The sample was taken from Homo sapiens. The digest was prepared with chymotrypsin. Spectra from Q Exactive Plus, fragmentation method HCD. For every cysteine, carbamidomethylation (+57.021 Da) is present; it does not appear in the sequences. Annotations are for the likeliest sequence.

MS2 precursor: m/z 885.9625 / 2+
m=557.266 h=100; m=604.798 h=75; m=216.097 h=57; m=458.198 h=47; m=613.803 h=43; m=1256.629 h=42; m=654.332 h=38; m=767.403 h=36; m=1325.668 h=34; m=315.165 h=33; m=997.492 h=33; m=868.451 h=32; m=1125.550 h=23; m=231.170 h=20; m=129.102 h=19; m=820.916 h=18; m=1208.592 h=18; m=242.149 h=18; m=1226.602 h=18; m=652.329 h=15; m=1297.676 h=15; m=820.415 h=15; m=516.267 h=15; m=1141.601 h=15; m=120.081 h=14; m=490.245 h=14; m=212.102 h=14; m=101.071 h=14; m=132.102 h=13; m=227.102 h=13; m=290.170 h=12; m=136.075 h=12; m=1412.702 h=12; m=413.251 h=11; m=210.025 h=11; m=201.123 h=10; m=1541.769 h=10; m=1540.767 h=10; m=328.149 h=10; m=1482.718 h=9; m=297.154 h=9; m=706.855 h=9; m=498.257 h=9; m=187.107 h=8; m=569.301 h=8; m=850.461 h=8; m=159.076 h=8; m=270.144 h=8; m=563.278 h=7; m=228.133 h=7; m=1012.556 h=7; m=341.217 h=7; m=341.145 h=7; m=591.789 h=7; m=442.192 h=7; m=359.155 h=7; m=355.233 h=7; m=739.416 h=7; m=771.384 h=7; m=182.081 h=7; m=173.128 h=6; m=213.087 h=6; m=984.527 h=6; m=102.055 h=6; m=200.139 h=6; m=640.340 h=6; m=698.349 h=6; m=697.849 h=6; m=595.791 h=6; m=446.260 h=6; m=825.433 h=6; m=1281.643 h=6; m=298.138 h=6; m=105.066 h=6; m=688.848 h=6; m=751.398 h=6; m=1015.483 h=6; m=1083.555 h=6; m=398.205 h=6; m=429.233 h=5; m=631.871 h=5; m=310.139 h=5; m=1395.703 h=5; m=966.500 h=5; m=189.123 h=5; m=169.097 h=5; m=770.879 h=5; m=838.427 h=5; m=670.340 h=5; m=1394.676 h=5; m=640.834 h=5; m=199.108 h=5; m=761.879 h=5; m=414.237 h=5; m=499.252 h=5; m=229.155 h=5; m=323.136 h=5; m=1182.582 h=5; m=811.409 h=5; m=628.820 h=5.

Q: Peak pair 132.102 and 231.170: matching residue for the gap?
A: Gap: 99.068 | Match: valine (V) | Residue mass: 99.068

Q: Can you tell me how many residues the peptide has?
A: It has 16 residues.

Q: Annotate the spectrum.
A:
132.102	y1
231.170	y2
446.260	y4
458.198	b4
557.266	b5
767.403	b7
868.451	b8
997.492	b9
499.252	b9++
1125.550	b10
563.278	b10++
1226.602	b11
613.803	b11++
1325.668	b12
1412.702	b13
706.855	b13++
1540.767	b14
770.879	b14++
820.415	b15++
341.217	y3-H2O
429.233	y4-NH3
490.245	b9-H2O++
1208.592	b11-H2O
604.798	b11-H2O++
1394.676	b13-H2O
697.849	b13-H2O++
761.879	b14-H2O++
811.409	b15-H2O++
1297.676	a12
169.097	VS-H2O internal
173.128	TV-CO internal
187.107	VS internal
200.139	QV-CO internal
201.123	TV internal
216.097	SQ internal
228.133	QV internal
297.154	VSQ-H2O internal
315.165	VSQ internal
341.145	TEQ-H2O internal
359.155	TEQ internal
414.237	VSQV internal
670.340	PLTEQT internal
101.071	immonium Q
102.055	immonium E
698.349	b13-H2O++ 13C
771.384	b14++ 13C
820.916	b15++ 13C
1541.769	b14 13C

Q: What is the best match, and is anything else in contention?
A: {"RGEDVPLTEQTVSQVL": "firm"}
Likely co-fragmented peptide: LQLLERCVEDPETGL (2+, m/z 886.45): y2 189.123, b2 242.149, y3 290.170, b3 355.233, y5 516.267, b8 1012.556, b9 1141.601, b10 1256.629, b12 1482.718